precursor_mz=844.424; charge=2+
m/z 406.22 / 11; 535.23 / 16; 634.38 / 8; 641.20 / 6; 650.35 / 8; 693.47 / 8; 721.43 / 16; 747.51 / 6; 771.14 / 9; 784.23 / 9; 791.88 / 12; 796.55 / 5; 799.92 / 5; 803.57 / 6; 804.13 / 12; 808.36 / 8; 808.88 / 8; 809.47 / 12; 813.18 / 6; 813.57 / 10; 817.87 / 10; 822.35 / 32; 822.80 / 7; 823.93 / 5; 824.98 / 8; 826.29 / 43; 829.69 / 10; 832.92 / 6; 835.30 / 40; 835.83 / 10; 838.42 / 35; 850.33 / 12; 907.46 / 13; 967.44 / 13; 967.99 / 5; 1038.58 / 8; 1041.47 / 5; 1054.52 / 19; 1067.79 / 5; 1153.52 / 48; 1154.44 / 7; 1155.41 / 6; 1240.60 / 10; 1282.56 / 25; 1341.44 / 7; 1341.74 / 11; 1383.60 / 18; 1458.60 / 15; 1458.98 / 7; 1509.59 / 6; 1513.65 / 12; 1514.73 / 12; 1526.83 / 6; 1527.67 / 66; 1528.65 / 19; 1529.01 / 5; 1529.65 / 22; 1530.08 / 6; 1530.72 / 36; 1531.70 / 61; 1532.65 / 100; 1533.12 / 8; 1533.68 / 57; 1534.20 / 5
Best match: [TMTpro]-TEWEGFWTATR
Chance of being right: 0.99
Modified residues: a TMTpro tag on the N-terminus; Intensity explained: 33%; Cleavages seen: 9 of 10
Fragment matches:
  406.22 b1+
  535.23 b2+
  634.38 y5+
  693.47 a3+
  721.43 b3+
  822.35 a4+
  835.30 p-H2O++
  838.42 y7+
  850.33 b4+
  907.46 b5+
  967.44 y8+
  1054.52 b6+
  1153.52 y9+
  1154.44 y9+ M+1
  1240.60 b7+
  1282.56 y10+
  1341.74 b8+
  1513.65 b10+
  1514.73 b10+ M+1

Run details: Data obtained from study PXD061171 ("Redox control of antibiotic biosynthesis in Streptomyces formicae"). Sample species: Streptomyces formicae. Conditions of this sample: material: whole-cell biomass; medium: SFM agar; time: 5 days growth. Proteolytic enzyme: trypsin. Instrument: Orbitrap Eclipse (fragmentation by CID). Fragment tolerance: 0.5 m/z.